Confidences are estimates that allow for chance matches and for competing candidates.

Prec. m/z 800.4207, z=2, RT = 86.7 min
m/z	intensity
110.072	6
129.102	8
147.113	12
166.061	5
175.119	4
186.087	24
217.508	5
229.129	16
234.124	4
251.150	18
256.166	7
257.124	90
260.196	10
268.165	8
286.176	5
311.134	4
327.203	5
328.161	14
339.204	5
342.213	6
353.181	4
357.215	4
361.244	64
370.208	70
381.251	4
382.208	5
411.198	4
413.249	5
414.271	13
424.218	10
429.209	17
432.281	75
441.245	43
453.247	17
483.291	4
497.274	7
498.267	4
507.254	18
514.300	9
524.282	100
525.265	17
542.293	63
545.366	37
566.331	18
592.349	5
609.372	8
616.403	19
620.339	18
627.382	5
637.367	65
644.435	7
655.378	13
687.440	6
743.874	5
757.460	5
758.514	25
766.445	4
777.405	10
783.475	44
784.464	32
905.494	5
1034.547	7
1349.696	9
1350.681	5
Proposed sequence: LHSEVEKPLMNFR [good, 90%]
Molecular formula: C71H114N20O20S
Theoretical neutral mass: 1598.8239 Da
Explained intensity: 7%
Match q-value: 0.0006
Labelled peaks:
110.072: immonium H
175.119: y1
251.150: b2
453.247: y7++
743.874: y12++
777.405: y6
905.494: y7
1034.547: y8
1349.696: y11

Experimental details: Sample origin: Homo sapiens. Protease used: trypsin. Measured on Q Exactive HF (HCD).